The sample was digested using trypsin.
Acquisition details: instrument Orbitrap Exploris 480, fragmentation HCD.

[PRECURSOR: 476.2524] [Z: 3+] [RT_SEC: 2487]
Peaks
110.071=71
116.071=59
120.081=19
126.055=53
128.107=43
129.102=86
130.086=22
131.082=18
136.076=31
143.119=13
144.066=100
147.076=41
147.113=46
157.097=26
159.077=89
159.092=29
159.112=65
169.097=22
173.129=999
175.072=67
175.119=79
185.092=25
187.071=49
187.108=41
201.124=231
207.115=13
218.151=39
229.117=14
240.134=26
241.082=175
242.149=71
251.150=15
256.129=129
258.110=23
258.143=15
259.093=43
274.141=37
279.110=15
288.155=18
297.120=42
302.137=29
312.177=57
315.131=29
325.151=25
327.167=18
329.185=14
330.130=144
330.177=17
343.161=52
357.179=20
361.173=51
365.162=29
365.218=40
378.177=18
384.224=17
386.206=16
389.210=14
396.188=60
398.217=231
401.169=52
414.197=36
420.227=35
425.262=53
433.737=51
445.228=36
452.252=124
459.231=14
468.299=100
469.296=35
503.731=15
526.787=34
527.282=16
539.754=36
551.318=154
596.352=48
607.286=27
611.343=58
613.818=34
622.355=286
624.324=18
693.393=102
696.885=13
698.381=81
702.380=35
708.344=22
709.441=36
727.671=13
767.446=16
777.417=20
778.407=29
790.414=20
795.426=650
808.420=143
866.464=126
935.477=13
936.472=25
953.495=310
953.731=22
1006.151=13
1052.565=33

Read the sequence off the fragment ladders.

Precursor record: m/z 476.2524 | charge 3+ | neutral mass 1425.735 Da.

y ions read from the C-terminal end; the starting point is water plus a proton (19.018):
y1 175.119: +156.101 = R
y2 312.177: +137.058 = H
y3 425.262: +113.085 = L/I
y4 611.343: +186.081 = W
y6 795.426: +184.083 = a mass that would fit P + S
y7 866.464: +71.038 = A
y8 953.495: +87.031 = S
y9 1052.565: +99.070 = V
From the last y ion up to MH+: 374.18 = residues left unassigned

Start at 1.007 (a proton) and follow the b series from the N-terminus:
b2 201.124: +200.117 = a mass that would fit L/I + S, or T + V
b3 288.155: +87.031 = S

Given the precursor mass, the b ion at 288.155 and the y ion at 1052.565 break bonds that are 87.03 apart: S

That gives [200.117 Da]SSVSA[184.083 Da]WLHR; these steps do not settle the rest. L stands for leucine or isoleucine, which have the same mass.

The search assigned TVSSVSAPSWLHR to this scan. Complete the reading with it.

TV weighs 200.116, for the gap of 200.117.
PS weighs 184.085, for the gap of 184.083.
Its calculated mass is 1425.736 Da, and the precursor gives 1425.735.

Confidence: firm
Peak labels:
- imm. H, 110.071
- int. SA-CO, 131.082
- int. SS-CO, 147.076
- int. PS-CO, 157.097
- int. SA, 159.077
- imm. W, 159.092
- int. VS-CO, 159.112
- int. AP, 169.097
- a2, 173.129
- int. SS, 175.072
- y1, 175.119
- int. PS, 185.092
- int. VS, 187.108
- b2, 201.124
- int. VSA-H2O, 240.134
- int. LH, 251.150
- int. SAP, 256.129
- int. VSA, 258.143
- int. VSS, 274.141
- b3, 288.155
- y2, 312.177
- int. SAPS, 343.161
- b4-H2O, 357.179
- int. SSVS, 361.173
- y6-H2O^2, 389.210
- y6^2, 398.217
- y3, 425.262
- y7^2, 433.737
- y9^2, 526.787
- y4, 611.343
- y11^2, 613.818
- y6-H2O, 777.417
- y6-NH3, 778.407
- y6, 795.426
- y7, 866.464
- y8-H2O, 935.477
- y8-NH3, 936.472
- y8, 953.495
- y9, 1052.565